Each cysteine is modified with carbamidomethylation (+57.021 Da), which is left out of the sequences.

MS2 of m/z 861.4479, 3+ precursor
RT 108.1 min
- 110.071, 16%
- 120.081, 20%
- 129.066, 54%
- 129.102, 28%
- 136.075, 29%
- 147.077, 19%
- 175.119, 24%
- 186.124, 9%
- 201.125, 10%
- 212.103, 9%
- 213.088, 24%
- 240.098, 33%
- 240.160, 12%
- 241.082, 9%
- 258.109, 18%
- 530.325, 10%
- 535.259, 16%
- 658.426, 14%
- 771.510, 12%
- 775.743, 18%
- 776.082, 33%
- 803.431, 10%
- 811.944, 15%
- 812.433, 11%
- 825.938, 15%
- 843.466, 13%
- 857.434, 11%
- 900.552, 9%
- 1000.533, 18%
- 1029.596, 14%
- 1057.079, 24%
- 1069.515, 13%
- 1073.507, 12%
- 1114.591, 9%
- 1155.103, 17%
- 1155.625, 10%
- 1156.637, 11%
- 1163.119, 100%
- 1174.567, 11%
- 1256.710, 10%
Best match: EQPDLNFRNPDVQEEIKEILR (confidence 0.99)
Elemental formula: C112H180N32O38
Calculated mass: 2581.3136 Da
Intensity explained: 52%
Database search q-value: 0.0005
Species: Homo sapiens
Neutral mass: 2581.322 Da
Order not fixed by the main ion series: E1-Q2, N6-Q13, K17-L20
Fragment assignments:
- 110.071, 16% = unassigned
- 120.081, 20% = imm. F
- 129.066, 54% = unassigned
- 129.102, 28% = unassigned
- 136.075, 29% = unassigned
- 147.077, 19% = unassigned
- 175.119, 24% = y1
- 186.124, 9% = unassigned
- 201.125, 10% = unassigned
- 212.103, 9% = internal-NP
- 213.088, 24% = internal-PD
- 240.098, 33% = b2-H2O
- 240.160, 12% = unassigned
- 241.082, 9% = b2-NH3
- 258.109, 18% = b2
- 530.325, 10% = unassigned
- 535.259, 16% = unassigned
- 658.426, 14% = y5
- 771.510, 12% = y6
- 775.743, 18% = y19+++
- 776.082, 33% = y19+++ isotope
- 803.431, 10% = unassigned
- 811.944, 15% = unassigned
- 812.433, 11% = unassigned
- 825.938, 15% = unassigned
- 843.466, 13% = unassigned
- 857.434, 11% = unassigned
- 900.552, 9% = y7
- 1000.533, 18% = y16++
- 1029.596, 14% = y8
- 1057.079, 24% = y17++
- 1069.515, 13% = unassigned
- 1073.507, 12% = unassigned
- 1114.591, 9% = y18++
- 1155.103, 17% = unassigned
- 1155.625, 10% = unassigned
- 1156.637, 11% = unassigned
- 1163.119, 100% = y19++
- 1174.567, 11% = unassigned
- 1256.710, 10% = unassigned

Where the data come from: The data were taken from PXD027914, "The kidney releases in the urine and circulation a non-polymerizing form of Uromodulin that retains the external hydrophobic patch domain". In terms of species, the sample is from Homo sapiens. The sample: material: urine; method: Orbitrap Exploris 480, FAIMS 3 compensation voltages, 180 min gradient. Proteins were subjected to digestion with trypsin. The fragments were produced by HCD.